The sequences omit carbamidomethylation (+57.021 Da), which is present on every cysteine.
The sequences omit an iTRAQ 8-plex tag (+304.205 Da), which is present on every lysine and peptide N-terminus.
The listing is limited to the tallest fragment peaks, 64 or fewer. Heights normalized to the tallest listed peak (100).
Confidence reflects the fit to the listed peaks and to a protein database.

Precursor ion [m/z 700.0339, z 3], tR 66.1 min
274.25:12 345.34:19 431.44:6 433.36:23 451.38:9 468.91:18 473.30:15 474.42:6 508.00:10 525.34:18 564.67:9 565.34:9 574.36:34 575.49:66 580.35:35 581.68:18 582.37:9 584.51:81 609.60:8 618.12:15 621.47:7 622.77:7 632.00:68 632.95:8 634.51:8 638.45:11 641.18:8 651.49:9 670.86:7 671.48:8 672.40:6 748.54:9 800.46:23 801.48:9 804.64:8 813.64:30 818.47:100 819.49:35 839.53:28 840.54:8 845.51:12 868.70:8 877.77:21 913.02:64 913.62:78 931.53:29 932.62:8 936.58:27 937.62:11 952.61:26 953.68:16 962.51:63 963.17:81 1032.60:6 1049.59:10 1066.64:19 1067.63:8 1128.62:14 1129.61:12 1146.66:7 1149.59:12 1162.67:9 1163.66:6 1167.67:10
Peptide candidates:
- QFVCINTLEDTQAVR	confident
Mods: only the fixed ones
Share of listed intensity explained: 70%
Bond coverage: 12 of 14
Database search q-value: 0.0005
Observed mass: 2097.080 Da
Order taken from the database: V3-C4, E9-D10
Ion assignments:
y2 274.25
y3 345.34
b1 433.36
y4 473.30
y4+i 474.42
y9-H2O^2 508.00
y5 574.36
b7-H2O^2 575.49
b2 580.35
b7^2 584.51
y11-H2O^2 621.47
b8-H2O^2 632.00
b8^2 641.18
a3 651.49
y7-H2O 800.46
y7-H2O+i 801.48
b11-H2O^2 804.64
b11^2 813.64
y7 818.47
y7+i 819.49
b4 839.53
b4+i 840.54
b12-H2O^2 868.70
b12^2 877.77
b13^2 913.02
y8 931.53
y8+i 932.62
b5 952.61
b5+i 953.68
b14^2 962.51
y9 1032.60
b6-NH3 1049.59
b6 1066.64
b6+i 1067.63
y10-H2O 1128.62
y10-H2O+i 1129.61
y10 1146.66
b7 1167.67

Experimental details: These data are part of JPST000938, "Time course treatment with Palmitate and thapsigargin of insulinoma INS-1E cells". organism=Rattus rattus. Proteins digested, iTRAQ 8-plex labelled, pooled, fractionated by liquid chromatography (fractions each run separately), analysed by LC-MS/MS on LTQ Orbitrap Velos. Sample conditions: material: INS-1E insulinoma cells; strain: INS-1E. Peptides were produced with trypsin as the protease. The peptide ions were fragmented by CID; the mass spectrometer was LTQ Orbitrap Velos. The fragment scans are low resolution (about ±0.5 m/z).